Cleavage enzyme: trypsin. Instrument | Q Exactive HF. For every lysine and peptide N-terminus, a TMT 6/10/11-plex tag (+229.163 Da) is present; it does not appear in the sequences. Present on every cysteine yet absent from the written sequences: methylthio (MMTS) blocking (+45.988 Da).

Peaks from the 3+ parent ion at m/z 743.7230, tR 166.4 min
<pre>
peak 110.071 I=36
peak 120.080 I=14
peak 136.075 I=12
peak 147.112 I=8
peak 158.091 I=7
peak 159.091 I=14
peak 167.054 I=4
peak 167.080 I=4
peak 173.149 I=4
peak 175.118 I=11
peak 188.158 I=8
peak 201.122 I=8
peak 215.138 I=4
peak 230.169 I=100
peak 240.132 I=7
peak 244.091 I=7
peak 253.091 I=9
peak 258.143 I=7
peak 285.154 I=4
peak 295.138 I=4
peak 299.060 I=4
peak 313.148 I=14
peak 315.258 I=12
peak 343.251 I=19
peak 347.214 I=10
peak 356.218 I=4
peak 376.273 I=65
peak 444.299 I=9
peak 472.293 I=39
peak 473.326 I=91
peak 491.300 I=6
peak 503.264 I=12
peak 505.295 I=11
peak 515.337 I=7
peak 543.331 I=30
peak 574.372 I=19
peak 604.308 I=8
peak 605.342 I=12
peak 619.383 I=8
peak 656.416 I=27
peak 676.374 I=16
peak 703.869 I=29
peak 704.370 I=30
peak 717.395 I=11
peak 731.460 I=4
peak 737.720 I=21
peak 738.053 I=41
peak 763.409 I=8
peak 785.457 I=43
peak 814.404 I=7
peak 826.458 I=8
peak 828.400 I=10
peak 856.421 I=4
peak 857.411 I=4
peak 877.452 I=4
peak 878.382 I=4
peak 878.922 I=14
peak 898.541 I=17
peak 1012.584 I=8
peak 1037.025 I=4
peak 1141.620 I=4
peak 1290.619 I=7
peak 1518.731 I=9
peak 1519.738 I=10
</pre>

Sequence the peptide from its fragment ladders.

Precursor: m/z 743.7230; charge: 3+; neutral mass: 2228.147 Da.

Beginning at water plus a proton (19.018), read the y ions from the C-terminus:
y1 376.273: +357.255 = K(+229.16)
y2 473.326: +97.053 = P
y3 574.372: +101.046 = T
y5 826.458: +252.086 = maybe D + H; order not shown
End of the y ladder to MH+: 1402.70 = an open gap

The b ladder begins at 1.007 (a proton) and is read from the N-terminus:
b1 343.251: +342.244 = L/I with the terminal +229.16
b2 472.293: +129.042 = E
b3 543.331: +71.038 = A
b4 656.416: +113.085 = L/I
b5 785.457: +129.041 = E
b6 898.541: +113.084 = L/I
b7 1012.584: +114.043 = N
b8 1141.620: +129.036 = E
b9 1290.619: +148.999 = C(+45.99)
b11 1518.731: +228.112 = maybe D + L/I, or E + V, or M + P; order not shown

Joining the ladders at b 1290.619 and y 826.458: 113.08 = L/I
Joining the ladders at b 1518.731 and y 826.458: 115.03 = D
Joining the ladders at b 1518.731 and y 574.372: 137.06 = H

Answer: the peptide is LEALELNECIDHTPK, with calculated mass 2228.159 Da. The steps do not tell L from I, so the letters chosen there are not shown by the ladders.

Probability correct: 0.99
Annotation: y1 (376.273) | y2 (473.326) | y3 (574.372) | y4++ (356.218) | y5 (826.458) | b1 (343.251) | b2 (472.293) | b3 (543.331) | b4 (656.416) | b5 (785.457) | b6 (898.541) | b7 (1012.584) | b8 (1141.620) | b9 (1290.619) | b11 (1518.731) | b12++ (828.400) | b13++ (878.922) | y4-H2O++ (347.214) | a1 (315.258) | a2 (444.299) | a3 (515.337) | prec-H2O+++ (737.720) | prec-NH3+++ (738.053) | internal NE (244.091) | internal DH (253.091) | imm H (110.071) | cleaved tag (230.169) | b11 M+1 (1519.738)